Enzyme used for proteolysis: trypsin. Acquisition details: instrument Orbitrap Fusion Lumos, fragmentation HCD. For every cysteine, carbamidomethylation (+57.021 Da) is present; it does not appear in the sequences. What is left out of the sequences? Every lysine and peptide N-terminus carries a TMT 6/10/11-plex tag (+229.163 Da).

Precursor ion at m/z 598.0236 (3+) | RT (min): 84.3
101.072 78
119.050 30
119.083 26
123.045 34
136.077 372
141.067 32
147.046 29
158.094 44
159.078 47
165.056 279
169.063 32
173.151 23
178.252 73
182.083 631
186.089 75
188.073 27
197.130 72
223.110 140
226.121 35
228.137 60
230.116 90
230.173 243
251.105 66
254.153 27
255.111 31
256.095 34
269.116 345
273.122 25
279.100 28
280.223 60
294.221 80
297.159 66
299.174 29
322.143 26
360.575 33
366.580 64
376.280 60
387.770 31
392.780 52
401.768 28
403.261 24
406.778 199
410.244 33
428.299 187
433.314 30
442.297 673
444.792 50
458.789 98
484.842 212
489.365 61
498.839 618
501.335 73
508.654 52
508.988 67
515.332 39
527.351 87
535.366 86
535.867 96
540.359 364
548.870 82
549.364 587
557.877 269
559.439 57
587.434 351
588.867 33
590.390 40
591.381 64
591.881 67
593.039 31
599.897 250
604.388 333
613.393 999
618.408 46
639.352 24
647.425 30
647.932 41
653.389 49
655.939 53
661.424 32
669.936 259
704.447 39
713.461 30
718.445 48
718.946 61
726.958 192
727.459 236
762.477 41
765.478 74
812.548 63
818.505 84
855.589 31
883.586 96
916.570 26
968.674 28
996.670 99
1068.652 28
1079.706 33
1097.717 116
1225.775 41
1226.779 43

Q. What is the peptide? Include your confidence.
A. KPQALTQLNASY
Confidence in the match: secure

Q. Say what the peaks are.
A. 101.072 -> imm Q, 136.077 -> imm Y, 141.067 -> internal AS-H2O, 158.094 -> internal NA-CO, 159.078 -> internal AS, 182.083 -> y1, 186.089 -> internal NA, 226.121 -> internal PQ, 228.137 -> internal LN, 230.116 -> internal TQ, 230.173 -> intact tag, 251.105 -> y2-H2O, 255.111 -> internal NAS-H2O, 269.116 -> y2, 273.122 -> internal NAS, 294.221 -> b1++, 297.159 -> internal PQA, 299.174 -> internal LNA, 322.143 -> y3-H2O, 406.778 -> b3++, 410.244 -> internal PQAL, 442.297 -> b4++, 498.839 -> b5++, 540.359 -> b6-H2O++, 549.364 -> b6++, 559.439 -> a1, 587.434 -> b1, 604.388 -> b7-H2O++, 613.393 -> b7++, 639.352 -> internal PQALTQ, 661.424 -> b8-NH3++, 669.936 -> b8++, 718.445 -> b9-NH3++, 718.946 -> b9-NH3++ 13C, 726.958 -> b9++, 727.459 -> b9++ 13C, 762.477 -> b10++, 812.548 -> b3, 855.589 -> a4, 883.586 -> b4, 968.674 -> a5, 996.670 -> b5, 1079.706 -> b6-H2O, 1097.717 -> b6, 1225.775 -> b7, 1226.779 -> b7 13C

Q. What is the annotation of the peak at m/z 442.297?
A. The peak at m/z 442.297 is assigned to b4++, which represents the first 4 residues (KPQA), charge 2+.